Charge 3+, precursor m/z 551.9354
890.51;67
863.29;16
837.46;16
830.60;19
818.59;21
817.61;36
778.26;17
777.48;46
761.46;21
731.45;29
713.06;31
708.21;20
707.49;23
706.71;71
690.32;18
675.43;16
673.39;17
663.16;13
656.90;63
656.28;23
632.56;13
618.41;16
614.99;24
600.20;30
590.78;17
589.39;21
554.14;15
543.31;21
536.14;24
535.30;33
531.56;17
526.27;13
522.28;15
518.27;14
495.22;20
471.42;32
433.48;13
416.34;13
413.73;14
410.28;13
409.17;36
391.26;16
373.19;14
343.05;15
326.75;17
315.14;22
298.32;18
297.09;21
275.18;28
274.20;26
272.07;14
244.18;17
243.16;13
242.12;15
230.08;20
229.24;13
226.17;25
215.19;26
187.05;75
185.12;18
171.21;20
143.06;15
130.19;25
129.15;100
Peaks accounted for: 129.15 y1-H2O+; 230.08 b2+; 275.18 y2+; 315.14 a3+; 343.05 b3+; 373.19 y3-NH3+; 409.17 y7++; 518.27 y4+; 535.30 y9++; 589.39 y5+; 656.28 y11++; 690.32 b12++; 713.06 y12++; 777.48 y13++; 817.61 y7+; 818.59 y7+ isotope; 837.46 b7+
Proposed peptides:
- [Carbamyl]-GEILEHDPMAQDKK (likely)

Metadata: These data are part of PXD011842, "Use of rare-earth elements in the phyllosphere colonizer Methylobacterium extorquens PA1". The sample was obtained from Methylorubrum extorquens PA1. Conditions of this sample: strain: PA1; material: bacterial cells. Proteolytic enzyme: trypsin. The measurements used Orbitrap Fusion as the mass spectrometer and HCD for fragmentation. Fragment tolerance: 0.5 m/z.